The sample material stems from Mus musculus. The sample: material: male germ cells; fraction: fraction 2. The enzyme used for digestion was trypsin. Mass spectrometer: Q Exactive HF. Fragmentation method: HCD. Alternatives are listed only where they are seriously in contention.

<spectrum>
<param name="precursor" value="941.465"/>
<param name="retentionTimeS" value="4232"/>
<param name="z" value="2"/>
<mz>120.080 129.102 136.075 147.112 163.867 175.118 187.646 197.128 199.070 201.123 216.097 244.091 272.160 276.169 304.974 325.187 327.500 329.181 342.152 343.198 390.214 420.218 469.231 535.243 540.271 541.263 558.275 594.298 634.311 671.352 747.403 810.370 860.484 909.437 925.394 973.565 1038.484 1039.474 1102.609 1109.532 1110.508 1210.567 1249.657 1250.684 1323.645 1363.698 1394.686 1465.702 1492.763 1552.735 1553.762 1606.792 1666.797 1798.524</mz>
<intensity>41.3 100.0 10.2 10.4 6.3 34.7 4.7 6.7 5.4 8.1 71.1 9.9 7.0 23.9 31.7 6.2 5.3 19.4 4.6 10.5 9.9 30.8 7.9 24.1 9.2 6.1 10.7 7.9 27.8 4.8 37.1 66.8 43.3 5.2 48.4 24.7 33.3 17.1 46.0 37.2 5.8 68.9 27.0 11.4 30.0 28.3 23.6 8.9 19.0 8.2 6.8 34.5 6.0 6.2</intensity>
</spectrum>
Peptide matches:
* FQNENFEIIIVDTSGR (prob. 0.99)
Modified residues: none; Theoretical neutral mass: 1880.9268 Da; Bonds covered: 12 of 15; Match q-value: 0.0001; Source protein: Signal recognition particle 54 kDa protein (Srp54c, Q8C1Y6); Location: 179-194; Precursor neutral mass: 1880.915 Da
Fragment assignments: Imm-F = 120.08, y1 = 175.12, y4 = 420.22, y5 = 535.24, y6 = 634.31, y7 = 747.40, y8 = 860.48, y9 = 973.57, y10 = 1102.61, y11 = 1249.66, y12 = 1363.70, y13 = 1492.76, y14 = 1606.79